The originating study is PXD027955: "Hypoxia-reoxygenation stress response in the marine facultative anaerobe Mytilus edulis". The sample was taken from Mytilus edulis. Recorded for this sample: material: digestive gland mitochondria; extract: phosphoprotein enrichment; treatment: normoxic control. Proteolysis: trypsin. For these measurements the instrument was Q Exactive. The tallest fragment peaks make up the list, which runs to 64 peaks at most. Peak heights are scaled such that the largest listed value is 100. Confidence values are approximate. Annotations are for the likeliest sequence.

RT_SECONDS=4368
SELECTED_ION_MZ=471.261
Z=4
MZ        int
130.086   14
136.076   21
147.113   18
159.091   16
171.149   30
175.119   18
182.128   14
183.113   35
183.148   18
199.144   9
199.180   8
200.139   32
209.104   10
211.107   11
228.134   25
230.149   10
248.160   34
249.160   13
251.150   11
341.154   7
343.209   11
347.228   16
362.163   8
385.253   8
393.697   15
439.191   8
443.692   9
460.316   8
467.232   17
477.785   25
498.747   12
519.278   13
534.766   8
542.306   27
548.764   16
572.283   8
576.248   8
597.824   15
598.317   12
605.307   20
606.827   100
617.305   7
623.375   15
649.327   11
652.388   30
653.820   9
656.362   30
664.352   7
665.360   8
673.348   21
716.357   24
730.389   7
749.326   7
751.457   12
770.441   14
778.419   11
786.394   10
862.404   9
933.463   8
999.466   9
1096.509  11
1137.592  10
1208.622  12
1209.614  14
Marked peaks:
- 147.113: y1
- 248.160: y2
- 347.228: y3
- 460.316: y4
- 623.375: y5
- 770.441: y6
- 1137.592: y9
- 1208.622: y10
- 673.348: y11(2+)
- 778.419: y13(2+)
- 519.278: y13(3+)
- 228.134: b2
- 130.086: y1-NH3
- 230.149: y2-H2O
- 211.107: b2-NH3
- 200.139: a2
- 439.191: HATE internal
- 649.327: PLHATE internal
- 136.076: imm(Y)
Candidate peptides:
1. VQVPLHATEHFYIVTK [very high]
Mods: none
Elemental formula: C89H136N22O23
Calculated monoisotopic mass: 1881.0149 Da
Cleavages seen: 11 of 15
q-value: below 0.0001
Protein: PDPR (MEDL_41293, A0A8S3T426)
Order not fixed by the main ion series: V1-Q2, P4-L5, T8-H10